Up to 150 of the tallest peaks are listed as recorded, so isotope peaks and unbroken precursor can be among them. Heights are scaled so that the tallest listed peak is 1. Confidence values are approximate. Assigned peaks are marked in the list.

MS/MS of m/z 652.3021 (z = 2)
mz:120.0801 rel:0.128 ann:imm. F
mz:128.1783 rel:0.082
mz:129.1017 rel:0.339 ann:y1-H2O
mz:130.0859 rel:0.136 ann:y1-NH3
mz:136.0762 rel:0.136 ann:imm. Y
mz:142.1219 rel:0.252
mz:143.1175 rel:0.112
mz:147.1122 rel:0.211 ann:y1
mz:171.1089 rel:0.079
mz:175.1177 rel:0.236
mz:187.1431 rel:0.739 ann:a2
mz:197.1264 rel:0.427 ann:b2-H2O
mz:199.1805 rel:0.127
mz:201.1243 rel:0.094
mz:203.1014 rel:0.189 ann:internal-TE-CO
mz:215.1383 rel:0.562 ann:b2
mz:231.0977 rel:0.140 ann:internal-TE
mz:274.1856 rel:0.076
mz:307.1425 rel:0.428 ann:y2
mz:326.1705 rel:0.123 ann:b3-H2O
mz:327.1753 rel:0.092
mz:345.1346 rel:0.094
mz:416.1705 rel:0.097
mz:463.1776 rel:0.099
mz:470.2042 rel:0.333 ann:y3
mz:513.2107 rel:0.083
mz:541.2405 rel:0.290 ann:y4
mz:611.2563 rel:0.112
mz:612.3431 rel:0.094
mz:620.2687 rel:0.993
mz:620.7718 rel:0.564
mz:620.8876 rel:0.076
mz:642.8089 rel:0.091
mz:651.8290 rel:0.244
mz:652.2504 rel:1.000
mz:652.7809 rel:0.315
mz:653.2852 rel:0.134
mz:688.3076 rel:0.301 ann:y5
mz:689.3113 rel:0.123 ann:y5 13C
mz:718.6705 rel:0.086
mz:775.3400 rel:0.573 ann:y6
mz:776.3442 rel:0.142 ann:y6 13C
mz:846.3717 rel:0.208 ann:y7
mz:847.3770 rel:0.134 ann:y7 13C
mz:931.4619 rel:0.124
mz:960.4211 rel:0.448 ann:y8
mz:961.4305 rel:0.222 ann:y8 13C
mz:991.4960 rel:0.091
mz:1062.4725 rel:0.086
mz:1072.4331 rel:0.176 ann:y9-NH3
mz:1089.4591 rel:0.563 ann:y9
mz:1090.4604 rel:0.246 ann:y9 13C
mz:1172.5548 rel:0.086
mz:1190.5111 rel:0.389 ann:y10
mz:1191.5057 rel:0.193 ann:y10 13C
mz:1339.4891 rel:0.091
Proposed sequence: ITENASFAYC(+57.02)K (confidence 0.99)
Mods: carbamidomethylation on C10 | Share of listed intensity explained: 58% | Protein match: SET domain-containing protein 3 (set-3, P34318) | Protein positions: 65-75 | Measured neutral mass: 1302.590 Da | Stretches of unproven order: none

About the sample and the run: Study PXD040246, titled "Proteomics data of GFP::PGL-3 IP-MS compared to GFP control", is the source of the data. Origin (species): Caenorhabditis elegans. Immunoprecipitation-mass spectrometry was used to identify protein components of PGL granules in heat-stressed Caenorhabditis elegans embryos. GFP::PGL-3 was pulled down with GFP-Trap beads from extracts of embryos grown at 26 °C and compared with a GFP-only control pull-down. The sample: material: embryos; treatment: heat stress (26 °C); extract: GFP-Trap immunoprecipitation. Proteins were cut into peptides with trypsin. Tandem mass spectra were obtained on Orbitrap Exploris 480 by means of HCD fragmentation.